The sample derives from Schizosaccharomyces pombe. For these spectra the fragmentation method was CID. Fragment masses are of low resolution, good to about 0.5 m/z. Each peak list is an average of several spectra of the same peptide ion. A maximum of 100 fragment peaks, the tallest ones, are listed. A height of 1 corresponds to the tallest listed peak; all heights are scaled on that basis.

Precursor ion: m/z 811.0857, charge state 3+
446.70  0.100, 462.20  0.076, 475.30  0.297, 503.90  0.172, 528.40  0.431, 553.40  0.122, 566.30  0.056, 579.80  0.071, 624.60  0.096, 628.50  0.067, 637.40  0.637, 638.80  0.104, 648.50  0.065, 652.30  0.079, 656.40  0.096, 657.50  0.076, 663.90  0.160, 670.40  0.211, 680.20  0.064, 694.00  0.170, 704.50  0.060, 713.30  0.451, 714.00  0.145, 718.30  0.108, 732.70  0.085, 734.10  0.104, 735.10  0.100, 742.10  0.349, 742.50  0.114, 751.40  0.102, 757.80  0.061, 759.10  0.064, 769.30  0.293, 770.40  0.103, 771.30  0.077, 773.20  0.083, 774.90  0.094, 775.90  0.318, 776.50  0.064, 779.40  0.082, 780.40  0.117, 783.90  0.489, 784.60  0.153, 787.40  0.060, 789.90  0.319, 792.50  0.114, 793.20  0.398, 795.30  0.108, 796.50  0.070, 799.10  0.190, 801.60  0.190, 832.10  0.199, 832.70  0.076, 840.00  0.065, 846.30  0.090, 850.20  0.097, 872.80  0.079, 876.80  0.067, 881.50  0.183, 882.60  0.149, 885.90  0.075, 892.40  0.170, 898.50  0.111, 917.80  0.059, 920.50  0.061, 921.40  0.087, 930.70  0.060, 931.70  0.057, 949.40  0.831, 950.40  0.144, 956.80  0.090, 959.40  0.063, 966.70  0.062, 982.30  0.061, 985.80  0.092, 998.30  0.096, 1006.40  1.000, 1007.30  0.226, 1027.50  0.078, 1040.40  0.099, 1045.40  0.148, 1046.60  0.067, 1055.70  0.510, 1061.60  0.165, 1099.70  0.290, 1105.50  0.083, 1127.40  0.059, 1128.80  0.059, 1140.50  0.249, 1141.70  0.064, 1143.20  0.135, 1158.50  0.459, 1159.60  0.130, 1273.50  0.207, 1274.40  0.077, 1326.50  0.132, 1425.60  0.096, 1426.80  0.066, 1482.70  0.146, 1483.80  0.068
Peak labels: 462.20 [y4+]; 795.30 [y7+]; 892.40 [y8+]; 446.70 [y8++]; 949.40 [y9+]; 475.30 [y9++]; 1006.40 [y10+]; 503.90 [y10++]; 1105.50 [y11+]; 1273.50 [y13+]; 637.40 [y13++]; 694.00 [y14++]; 832.10 [y16++]; 881.50 [y17++]; 670.40 [b7+]; 769.30 [b8+]; 898.50 [b9+]; 1045.40 [b10+]; 1158.50 [b11+]; 1326.50 [b13+]; 663.90 [b13++]; 1425.60 [b14+]; 713.30 [b14++]; 1482.70 [b15+]; 742.10 [b15++]; 985.80 [b20++]; 1099.70 [b22++]; 1143.20 [b23++]; 652.30 [b7-H2O+]; 751.40 [b8-H2O+]; 1027.50 [b10-H2O+]; 1140.50 [b11-H2O+]; 704.50 [b14-H2O++]; 553.40 [y11++ or b6-H2O+]; 950.40 [y9+ isotope]; 1007.30 [y10+ isotope]; 1046.60 [b10+ isotope]; 1141.70 [b11-H2O+ isotope]; 1274.40 [y13+ isotope]; 1483.80 [b15+ isotope]
Best hit: LGAEVTVVEFLPAVGGPM(ox)DADISK (confident)
PTMs: oxidation on M18; Chemical formula: C108H175N25O36S; Monoisotopic mass: 2430.2352 Da; Share of listed intensity explained: 54%; Bonds covered: 13 of 23; Protein: Dihydrolipoyl dehydrogenase, mitochondrial (dld1, O00087); Residues whose order the peaks leave open: L1-V7, P12-A13, M18-A20, D21-I22